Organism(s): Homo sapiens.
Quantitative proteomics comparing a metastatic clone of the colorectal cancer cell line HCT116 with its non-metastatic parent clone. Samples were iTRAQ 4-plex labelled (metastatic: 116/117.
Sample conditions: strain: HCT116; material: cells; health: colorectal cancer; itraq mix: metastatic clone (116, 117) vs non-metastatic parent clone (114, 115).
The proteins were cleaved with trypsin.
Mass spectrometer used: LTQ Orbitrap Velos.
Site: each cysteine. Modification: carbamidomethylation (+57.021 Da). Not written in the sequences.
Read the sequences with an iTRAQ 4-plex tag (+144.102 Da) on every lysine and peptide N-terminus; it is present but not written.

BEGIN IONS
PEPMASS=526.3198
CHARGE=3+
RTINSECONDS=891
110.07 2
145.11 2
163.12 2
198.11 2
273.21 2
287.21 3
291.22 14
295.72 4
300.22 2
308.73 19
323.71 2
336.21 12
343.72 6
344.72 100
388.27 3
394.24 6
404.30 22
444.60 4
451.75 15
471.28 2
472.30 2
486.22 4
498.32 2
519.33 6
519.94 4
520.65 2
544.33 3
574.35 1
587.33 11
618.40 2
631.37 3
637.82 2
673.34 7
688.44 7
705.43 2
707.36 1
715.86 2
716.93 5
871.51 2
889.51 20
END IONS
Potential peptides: {"RKDPSSVDIK": 0.99}
Modifications: only the fixed ones
Molecular formula: C60[13C]9H121N18[15N]3O20
Theoretical neutral mass: 1575.9310 Da
Explained intensity: 67%
Bond coverage: 7 of 9
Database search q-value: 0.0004
Taxon: Homo sapiens
Annotation: b3²⁺ at 344.72, y2 at 404.30, y7 at 889.51, y1 at 291.22, b3-NH3²⁺ at 336.21, b8²⁺ at 587.33, b3 at 688.44, y3 at 519.33, int PSSVD at 486.22, b2²⁺ at 287.21, y5 at 705.43, intact tag at 145.11, b6-H2O²⁺ at 471.28, y7-H2O at 871.51, y4 at 618.40